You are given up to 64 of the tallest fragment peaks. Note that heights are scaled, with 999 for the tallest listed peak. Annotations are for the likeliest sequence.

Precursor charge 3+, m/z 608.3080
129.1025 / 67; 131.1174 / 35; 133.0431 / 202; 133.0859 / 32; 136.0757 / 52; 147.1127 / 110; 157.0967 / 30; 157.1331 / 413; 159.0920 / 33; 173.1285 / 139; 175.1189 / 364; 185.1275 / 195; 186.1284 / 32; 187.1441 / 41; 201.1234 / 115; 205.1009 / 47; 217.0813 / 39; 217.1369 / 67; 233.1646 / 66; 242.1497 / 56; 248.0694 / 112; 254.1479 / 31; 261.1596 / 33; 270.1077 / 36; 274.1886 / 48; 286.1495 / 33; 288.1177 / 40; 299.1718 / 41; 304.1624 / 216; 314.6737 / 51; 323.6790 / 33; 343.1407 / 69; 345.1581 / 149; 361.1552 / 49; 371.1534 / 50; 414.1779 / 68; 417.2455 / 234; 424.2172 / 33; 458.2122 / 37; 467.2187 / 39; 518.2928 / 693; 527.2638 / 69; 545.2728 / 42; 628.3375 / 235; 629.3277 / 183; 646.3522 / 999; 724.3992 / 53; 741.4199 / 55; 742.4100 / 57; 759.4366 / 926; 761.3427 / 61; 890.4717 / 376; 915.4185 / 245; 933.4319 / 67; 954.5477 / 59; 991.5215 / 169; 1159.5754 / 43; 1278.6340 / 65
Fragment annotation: 175.1189 = y1, 304.1624 = y2, 417.2455 = y3, 518.2928 = y4, 646.3522 = y5, 323.6790 = y5++, 759.4366 = y6, 890.4717 = y7, 991.5215 = y8, 1278.6340 = y11, 185.1275 = b2, 345.1581 = b3, 545.2728 = b5, 761.3427 = b7, 933.4319 = b9, 286.1495 = y2-H2O, 628.3375 = y5-H2O, 629.3277 = y5-NH3, 314.6737 = y5-H2O++, 741.4199 = y6-H2O, 742.4100 = y6-NH3, 1159.5754 = y10-H2O, 414.1779 = b4-H2O, 527.2638 = b5-H2O, 915.4185 = b9-H2O, 157.1331 = a2, 173.1285 = SI-CO internal, 201.1234 = SI internal, 217.0813 = TD internal, 242.1497 = LQ internal, 248.0694 = C(cam)S internal, 270.1077 = TDA-H2O internal, 288.1177 = TDA internal, 343.1407 = LC(cam)S-H2O internal, 361.1552 = LC(cam)S internal, 133.0431 = imm. C(cam), 186.1284 = b2 M+1
Candidate: ALC(cam)SITDATMLQTIER - 0.99
Calculated mass: 1821.8965 Da
Observed mass: 1821.902 Da
Stretches of unproven order: A1-L2, S4-I5, T6-D7

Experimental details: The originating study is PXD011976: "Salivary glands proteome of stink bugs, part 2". Sample organism: Nezara viridula. Conditions of this sample: material: salivary glands; sex and stage: mature female; extract: soluble protein extract, trypsin digest. Proteins were subjected to digestion with trypsin. The experiment used Q Exactive Plus as its mass spectrometer.